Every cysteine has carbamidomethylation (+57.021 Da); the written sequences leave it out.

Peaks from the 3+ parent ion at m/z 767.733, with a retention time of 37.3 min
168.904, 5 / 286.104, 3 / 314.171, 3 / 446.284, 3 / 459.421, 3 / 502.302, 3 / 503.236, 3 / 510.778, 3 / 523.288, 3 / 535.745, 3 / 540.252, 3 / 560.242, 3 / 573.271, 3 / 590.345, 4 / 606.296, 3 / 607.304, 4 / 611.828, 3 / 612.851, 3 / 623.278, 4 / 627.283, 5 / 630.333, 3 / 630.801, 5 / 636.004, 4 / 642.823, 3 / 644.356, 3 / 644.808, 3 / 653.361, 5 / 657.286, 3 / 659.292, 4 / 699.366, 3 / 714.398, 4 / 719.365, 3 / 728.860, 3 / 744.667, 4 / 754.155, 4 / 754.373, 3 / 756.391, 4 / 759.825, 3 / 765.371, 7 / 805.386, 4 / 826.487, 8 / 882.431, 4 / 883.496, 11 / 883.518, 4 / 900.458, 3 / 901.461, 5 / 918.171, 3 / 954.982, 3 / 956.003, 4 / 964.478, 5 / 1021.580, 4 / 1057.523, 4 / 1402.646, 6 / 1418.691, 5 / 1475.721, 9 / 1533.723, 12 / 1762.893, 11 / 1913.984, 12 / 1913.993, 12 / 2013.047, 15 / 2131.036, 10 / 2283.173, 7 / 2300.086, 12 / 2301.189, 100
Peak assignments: p at 2301.189, y18 at 2013.047, y17 at 1913.984, y8 at 883.496, b13 at 1475.721, y7 at 826.487, b17++ at 964.478, b12 at 1418.691, b16++ at 900.458, b9++ at 503.236, y4 at 502.302, y9++ at 510.778
Proposed peptide: CKVIDNGFAIYHGPINQNLK 0.90
Mods: only the fixed ones
Monoisotopic mass: 2300.1736 Da
Intensity explained: 43%
Bonds covered: 8 of 19
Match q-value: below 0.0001
Protein: 1-phosphatidylinositol phosphodiesterase (D1632_04085, A0A3M7LGE2)
Precursor neutral mass: 2300.177 Da
Order taken from the database: C1-K2, I4-A9, I10-Y11, P14-N16, N18-K20

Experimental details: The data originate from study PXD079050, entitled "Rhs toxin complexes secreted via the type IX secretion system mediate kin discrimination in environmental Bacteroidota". The sample was sourced from Chryseobacterium nematophagum. Experimental condition: material: culture supernatant (secreted proteins); genotype: wild type; time: overnight culture; extract: TCA precipitation. The proteins had been digested by trypsin. The instrument was timsTOF HT.